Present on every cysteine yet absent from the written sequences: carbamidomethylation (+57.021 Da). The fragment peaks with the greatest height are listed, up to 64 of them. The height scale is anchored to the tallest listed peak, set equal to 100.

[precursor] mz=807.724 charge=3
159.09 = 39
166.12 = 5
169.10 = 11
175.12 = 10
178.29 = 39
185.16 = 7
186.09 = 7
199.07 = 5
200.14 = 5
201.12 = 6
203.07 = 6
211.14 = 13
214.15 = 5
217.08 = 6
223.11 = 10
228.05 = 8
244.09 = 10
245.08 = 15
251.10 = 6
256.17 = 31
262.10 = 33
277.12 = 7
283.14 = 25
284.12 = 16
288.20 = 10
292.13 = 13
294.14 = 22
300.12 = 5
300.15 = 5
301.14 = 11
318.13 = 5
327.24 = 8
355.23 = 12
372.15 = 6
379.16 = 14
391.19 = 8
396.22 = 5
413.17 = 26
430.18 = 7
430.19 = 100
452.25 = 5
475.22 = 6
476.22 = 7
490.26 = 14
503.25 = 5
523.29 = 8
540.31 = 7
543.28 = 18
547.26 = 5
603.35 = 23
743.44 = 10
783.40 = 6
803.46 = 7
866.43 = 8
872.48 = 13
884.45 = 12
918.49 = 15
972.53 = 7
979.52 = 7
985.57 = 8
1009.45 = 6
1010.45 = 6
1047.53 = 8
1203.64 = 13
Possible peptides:
- AALVNADQTLSETWSYQLPANE (90%)
Theoretical neutral mass: 2420.1496 Da
Share of listed intensity explained: 59%
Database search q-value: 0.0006
Species: Escherichia coli
Neutral mass: 2420.150 Da
Order not shown by the fragments: A1-L3, N5-A6, D7-Q8, L10-Q17, P19-A20, N21-E22
Fragment matches:
y4+	430.19
Imm-W	159.09
y2+	262.10
b3+	256.17
y4-NH3+	413.17
internal-PAN	283.14
y5+	543.28
y2-NH3+	245.08
internal-SYQ	379.16
internal-LP	211.14
internal-YQ	292.13
b9+	884.45
b4+	355.23
internal-PA	169.10
internal-SY-CO	223.11
y2-H2O+	244.09
b9-H2O+	866.43
a4+	327.24
b6-NH3+	523.29
b6+	540.31
internal-NA	186.09
b10-H2O+	979.52
internal-LS	201.12
b8+	783.40
internal-SY	251.10
internal-SE	217.08
b5-NH3+	452.25
internal-LPAN	396.22
internal-SE-H2O	199.07
internal-SET-H2O	300.12
internal-SET	318.13

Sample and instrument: The sample material stems from Escherichia coli. Experimental condition: run type: fraction series; strain: K12; material: affinity pull-down eluate from cell lysate; genotype: SPA-tagged yacL; treatment: anti-FLAG pull-down, bait YacL; extract: sulfo-SDA crosslinked tryptic peptides, peptide size exclusion fraction; fraction: SEC fraction 08. Proteins were subjected to digestion with trypsin. Which instrument? Orbitrap Fusion Lumos.